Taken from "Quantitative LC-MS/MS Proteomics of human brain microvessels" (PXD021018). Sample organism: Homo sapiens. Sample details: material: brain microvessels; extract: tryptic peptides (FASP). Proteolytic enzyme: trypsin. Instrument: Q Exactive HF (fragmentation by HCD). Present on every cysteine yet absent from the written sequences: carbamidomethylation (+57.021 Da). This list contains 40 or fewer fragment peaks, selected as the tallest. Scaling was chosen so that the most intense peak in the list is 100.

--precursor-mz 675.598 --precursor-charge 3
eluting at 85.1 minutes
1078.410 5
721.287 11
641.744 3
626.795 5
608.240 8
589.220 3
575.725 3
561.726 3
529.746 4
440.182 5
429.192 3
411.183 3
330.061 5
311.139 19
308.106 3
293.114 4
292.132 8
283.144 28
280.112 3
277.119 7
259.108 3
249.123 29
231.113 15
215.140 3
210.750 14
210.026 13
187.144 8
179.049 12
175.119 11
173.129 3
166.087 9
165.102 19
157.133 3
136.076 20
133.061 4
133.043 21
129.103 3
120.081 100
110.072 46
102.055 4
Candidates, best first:
- EFFCPEHSECICHIC [0.99]
Modified residues: only the fixed ones | Elemental formula: C85H121N23O27S4 | Protein match: E3 ubiquitin/ISG15 ligase TRIM25 (TRIM25, Q14258) | Position in protein: 165-179 | Organism: Homo sapiens | Precursor neutral mass: 2023.772 Da | Peptide ends: one end was not made by the enzyme
Peak identities: y1 +C (179.049); y2 +I (292.132); y3 +H (429.192); y4 +C (589.220); y8 (1078.410); y9(2+) +H (608.240); y11(2+) +PE (721.287); b2 +EF (277.119); y3-H2O (411.183); b2-H2O (259.108); a1 (102.055); a2 (249.123); FC-CO internal (280.112); FC internal (308.106); Imm-H (110.072); Imm-F (120.081); Imm-C(cam) (133.043)